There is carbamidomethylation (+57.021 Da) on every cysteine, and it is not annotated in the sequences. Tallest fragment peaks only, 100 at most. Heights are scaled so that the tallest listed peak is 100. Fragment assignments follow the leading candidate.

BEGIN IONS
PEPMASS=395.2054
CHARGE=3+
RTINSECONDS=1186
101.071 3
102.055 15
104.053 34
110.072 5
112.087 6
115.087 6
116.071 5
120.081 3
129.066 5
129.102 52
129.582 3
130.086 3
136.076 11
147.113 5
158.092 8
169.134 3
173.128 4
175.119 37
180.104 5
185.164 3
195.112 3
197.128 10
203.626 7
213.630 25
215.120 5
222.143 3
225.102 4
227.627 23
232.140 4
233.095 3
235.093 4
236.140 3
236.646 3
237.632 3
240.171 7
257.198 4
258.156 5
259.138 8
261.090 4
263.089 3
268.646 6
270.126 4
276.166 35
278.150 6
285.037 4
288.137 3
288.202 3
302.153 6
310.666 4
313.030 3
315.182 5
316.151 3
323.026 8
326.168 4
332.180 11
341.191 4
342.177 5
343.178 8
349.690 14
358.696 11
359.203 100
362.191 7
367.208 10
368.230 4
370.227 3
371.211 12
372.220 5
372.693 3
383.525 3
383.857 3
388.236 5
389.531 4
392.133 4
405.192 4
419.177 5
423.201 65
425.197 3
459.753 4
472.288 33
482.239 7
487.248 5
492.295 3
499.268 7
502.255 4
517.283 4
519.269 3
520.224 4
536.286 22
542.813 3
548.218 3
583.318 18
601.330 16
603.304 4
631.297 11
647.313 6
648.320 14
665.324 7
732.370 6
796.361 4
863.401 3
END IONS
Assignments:
175.119 → y1 +R
276.166 → y2 +T
423.201 → y3 +M[+15.9949]
536.286 → y4 +I
268.646 → y4++
665.324 → y5 +E
796.361 → y6 +M
257.198 → b2 +KK
129.102 → b2++
388.236 → b3 +M
648.320 → b5 +ME
158.092 → y1-NH3
258.156 → y2-H2O
259.138 → y2-NH3
129.582 → y2-H2O++
359.203 → y3-CH4SO
405.192 → y3-H2O
472.288 → y4-CH4SO
236.646 → y4-CH4SO++
601.330 → y5-CH4SO
647.313 → y5-H2O
732.370 → y6-CH4SO
240.171 → b2-NH3
370.227 → b3-H2O
371.211 → b3-NH3
502.255 → b4-NH3
631.297 → b5-NH3
316.151 → b5-NH3++
372.693 → b6-NH3++
389.531 → prec-NH3+++
392.133 → MME internal
520.224 → KMME internal
102.055 → immonium E
104.053 → immonium M
112.087 → immonium R-NH3
Candidate: KKMMEIM[+15.9949]TR (0.99)
Modified residues: oxidation on M7
Precursor mass error: +1.7 ppm
Backbone bonds with an ion: 7 of 8
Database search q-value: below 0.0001
Protein: Small ribosomal subunit protein eS1 (RPS3A, P61247)
Residues: 166-174
Precursor neutral mass: 1182.594 Da
Order not fixed by the main ion series: none

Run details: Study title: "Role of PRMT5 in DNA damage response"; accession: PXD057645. Species sampled: Homo sapiens. The study examines PRMT5, a symmetric arginine dimethyltransferase, and its interacting nuclear and mitochondrial proteins in human cells, and evaluates arginine methylation of these partners. Proteins were subjected to digestion with trypsin. Fragment spectra were generated by HCD and measured on Orbitrap Exploris 240.